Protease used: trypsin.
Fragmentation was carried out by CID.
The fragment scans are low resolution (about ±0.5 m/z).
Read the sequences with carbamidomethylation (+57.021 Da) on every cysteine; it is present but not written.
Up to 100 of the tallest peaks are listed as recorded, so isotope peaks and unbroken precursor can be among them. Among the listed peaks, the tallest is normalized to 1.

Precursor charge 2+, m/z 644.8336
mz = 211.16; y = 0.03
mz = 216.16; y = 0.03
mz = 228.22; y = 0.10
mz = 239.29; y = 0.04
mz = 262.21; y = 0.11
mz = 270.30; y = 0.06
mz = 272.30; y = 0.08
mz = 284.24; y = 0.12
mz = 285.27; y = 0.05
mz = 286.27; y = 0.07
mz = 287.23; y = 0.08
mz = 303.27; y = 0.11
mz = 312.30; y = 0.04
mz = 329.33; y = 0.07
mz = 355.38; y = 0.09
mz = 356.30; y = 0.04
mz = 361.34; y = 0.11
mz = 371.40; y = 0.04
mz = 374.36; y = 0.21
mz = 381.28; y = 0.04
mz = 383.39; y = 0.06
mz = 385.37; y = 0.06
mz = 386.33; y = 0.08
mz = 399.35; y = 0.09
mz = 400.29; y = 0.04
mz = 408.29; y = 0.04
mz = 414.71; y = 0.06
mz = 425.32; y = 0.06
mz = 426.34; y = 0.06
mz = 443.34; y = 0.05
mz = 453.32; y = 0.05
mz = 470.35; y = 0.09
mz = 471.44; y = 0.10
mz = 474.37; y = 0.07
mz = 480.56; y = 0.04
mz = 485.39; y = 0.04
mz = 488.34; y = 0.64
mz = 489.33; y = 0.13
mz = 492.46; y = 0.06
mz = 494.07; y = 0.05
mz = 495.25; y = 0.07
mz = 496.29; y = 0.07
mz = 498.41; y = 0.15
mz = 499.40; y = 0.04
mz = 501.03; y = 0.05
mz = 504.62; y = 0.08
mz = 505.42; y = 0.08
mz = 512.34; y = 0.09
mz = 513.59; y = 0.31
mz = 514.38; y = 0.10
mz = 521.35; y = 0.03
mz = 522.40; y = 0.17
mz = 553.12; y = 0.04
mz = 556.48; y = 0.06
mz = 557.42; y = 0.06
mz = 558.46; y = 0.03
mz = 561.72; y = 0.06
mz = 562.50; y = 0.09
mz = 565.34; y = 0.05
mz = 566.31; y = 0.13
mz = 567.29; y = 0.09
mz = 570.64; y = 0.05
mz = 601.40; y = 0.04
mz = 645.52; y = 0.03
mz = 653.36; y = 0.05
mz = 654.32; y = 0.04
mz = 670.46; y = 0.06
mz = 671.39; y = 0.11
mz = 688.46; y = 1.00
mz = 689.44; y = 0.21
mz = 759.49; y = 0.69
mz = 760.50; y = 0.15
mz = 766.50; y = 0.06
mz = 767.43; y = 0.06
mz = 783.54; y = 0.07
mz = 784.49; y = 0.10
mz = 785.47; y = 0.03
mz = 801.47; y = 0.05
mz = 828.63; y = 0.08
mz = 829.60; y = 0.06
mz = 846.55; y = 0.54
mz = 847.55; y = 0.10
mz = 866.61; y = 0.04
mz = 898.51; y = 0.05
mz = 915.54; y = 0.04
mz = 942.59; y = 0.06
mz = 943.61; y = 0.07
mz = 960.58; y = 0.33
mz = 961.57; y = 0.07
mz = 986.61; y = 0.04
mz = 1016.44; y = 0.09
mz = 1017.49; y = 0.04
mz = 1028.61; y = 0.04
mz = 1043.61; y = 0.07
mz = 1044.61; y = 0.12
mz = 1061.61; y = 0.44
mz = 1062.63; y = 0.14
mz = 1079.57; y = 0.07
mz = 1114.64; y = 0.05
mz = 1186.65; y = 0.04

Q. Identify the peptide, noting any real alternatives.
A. INTNSASLNAQR - 99%

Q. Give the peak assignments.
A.
m/z 211.16: b2-NH3
m/z 228.22: b2
m/z 286.27: y2-NH3
m/z 303.27: y2
m/z 312.30: b3-NH3
m/z 329.33: b3
m/z 374.36: y3
m/z 425.32: b4-H2O
m/z 426.34: b4-NH3
m/z 443.34: b4
m/z 470.35: y4-H2O
m/z 488.34: y4
m/z 489.33: y4 13C
m/z 512.34: b5-H2O
m/z 522.40: y10-H2O++
m/z 671.39: b7-NH3 or y6-NH3
m/z 688.46: y6
m/z 689.44: y6 13C
m/z 759.49: y7
m/z 760.50: y7 13C
m/z 783.54: b8-H2O
m/z 784.49: b8-NH3
m/z 785.47: b8-NH3 13C
m/z 801.47: b8
m/z 846.55: y8
m/z 847.55: y8 13C
m/z 898.51: b9-NH3
m/z 915.54: b9
m/z 942.59: y9-H2O
m/z 943.61: y9-NH3
m/z 960.58: y9
m/z 961.57: y9 13C
m/z 986.61: b10
m/z 1043.61: y10-H2O
m/z 1044.61: y10-NH3
m/z 1061.61: y10
m/z 1062.63: y10 13C
m/z 1114.64: b11

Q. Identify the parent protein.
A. Flagellin (fliC3, Q6H8R4, Bdellovibrio bacteriovorus), residues 5 to 16.